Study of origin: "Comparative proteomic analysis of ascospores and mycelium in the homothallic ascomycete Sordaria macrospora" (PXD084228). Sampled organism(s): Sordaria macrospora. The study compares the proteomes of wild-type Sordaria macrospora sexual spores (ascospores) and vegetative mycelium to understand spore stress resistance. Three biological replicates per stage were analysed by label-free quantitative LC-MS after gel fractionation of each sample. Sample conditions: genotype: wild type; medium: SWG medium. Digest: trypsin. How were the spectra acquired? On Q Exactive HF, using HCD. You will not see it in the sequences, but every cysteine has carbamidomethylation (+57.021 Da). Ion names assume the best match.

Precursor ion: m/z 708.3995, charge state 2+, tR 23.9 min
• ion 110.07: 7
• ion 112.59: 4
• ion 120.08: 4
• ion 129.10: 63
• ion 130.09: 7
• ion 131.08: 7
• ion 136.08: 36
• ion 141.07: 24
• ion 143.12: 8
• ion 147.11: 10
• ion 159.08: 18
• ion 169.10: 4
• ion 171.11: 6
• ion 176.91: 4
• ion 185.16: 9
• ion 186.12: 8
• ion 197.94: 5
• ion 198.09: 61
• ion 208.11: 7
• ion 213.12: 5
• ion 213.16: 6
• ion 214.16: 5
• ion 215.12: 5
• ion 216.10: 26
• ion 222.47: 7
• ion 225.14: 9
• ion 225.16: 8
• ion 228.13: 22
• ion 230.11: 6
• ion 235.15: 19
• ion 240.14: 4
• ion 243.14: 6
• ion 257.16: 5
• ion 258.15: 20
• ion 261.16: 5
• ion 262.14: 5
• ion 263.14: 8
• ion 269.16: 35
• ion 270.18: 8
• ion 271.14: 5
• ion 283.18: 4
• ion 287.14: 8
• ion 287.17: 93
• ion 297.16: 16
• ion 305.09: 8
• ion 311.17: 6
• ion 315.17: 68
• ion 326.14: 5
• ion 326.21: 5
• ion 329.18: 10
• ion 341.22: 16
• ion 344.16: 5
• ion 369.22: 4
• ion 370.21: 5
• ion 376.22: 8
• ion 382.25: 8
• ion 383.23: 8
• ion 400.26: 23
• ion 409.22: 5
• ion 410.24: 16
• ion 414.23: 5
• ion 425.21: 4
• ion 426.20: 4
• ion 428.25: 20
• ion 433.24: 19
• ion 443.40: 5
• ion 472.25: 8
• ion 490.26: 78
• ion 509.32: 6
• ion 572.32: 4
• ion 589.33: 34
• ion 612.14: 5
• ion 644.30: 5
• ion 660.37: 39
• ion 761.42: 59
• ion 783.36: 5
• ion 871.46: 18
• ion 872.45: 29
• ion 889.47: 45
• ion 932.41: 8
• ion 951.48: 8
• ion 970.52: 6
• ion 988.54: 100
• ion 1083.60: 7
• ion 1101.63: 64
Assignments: {"147.11": "y1", "376.22": "y3", "433.24": "y4", "490.26": "y5", "589.33": "y6", "660.37": "y7", "761.42": "y8", "889.47": "y9", "988.54": "y10", "1101.63": "y11", "159.08": "b2", "216.10": "b3", "315.17": "b4", "428.25": "b5", "129.10": "y1-H2O", "130.09": "y1-NH3", "257.16": "y2-H2O", "258.15": "y2-NH3", "472.25": "y5-H2O", "871.46": "y9-H2O", "872.45": "y9-NH3", "141.07": "b2-H2O", "198.09": "b3-H2O", "297.16": "b4-H2O", "410.24": "b5-H2O", "131.08": "a2", "287.17": "a4", "400.26": "a5", "143.12": "int. AV-CO", "171.11": "int. AV", "185.16": "int. VI-CO", "213.16": "int. VI", "228.13": "int. VQ", "230.11": "int. QT", "270.18": "int. GVI", "287.14": "int. GTQ", "311.17": "int. VQT-H2O", "329.18": "int. VQT", "341.22": "int. IVQ"}
Likeliest peptide: GTGVIVQTAVGGTQK (prob. 99%)
Monoisotopic mass: 1414.7780 Da
Matched intensity: 76%
Cleavages seen: 12 of 14
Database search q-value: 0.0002
Neutral mass: 1414.784 Da
Residues whose order the peaks leave open: G1-T2, T13-Q14